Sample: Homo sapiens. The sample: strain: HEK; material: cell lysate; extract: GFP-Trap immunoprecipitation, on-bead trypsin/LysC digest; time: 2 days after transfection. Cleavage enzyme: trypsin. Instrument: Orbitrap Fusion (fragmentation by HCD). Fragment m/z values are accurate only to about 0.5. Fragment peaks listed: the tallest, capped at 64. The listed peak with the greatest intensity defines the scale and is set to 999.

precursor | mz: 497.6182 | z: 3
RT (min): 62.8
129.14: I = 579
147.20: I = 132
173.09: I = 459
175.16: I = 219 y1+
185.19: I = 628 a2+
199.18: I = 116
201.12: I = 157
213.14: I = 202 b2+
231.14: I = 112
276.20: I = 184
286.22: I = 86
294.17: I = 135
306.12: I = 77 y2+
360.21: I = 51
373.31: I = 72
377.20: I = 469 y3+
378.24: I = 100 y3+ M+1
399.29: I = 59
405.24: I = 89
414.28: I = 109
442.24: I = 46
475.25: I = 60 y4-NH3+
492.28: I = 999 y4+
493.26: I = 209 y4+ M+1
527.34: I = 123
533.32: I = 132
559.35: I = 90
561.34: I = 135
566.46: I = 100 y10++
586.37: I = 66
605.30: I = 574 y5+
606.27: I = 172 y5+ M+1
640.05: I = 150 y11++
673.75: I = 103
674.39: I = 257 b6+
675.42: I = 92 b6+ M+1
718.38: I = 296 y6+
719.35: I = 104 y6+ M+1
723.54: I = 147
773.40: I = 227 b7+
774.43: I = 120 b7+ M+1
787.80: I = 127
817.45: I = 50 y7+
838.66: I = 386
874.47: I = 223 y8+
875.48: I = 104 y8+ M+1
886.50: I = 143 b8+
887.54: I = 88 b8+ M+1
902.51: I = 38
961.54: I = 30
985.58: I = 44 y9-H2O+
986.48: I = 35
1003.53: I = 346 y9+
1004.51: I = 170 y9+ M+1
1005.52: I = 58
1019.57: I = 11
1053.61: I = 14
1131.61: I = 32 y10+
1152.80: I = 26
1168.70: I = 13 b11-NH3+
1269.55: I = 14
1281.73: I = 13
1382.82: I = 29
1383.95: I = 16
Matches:
#1 LVFKEGVLIDAMR: 99%
Molecular formula: C68H115N17O18S | Monoisotopic mass: 1489.8327 Da | Precursor error: +0.1 ppm | Explained intensity: 61% | Backbone bonds with an ion: 11 of 12 | Protein match: Midasin (MDN1, Q9NU22) | Residues: 1131-1143 | Neutral mass: 1489.833 Da | Residues whose order the peaks leave open: L1-V2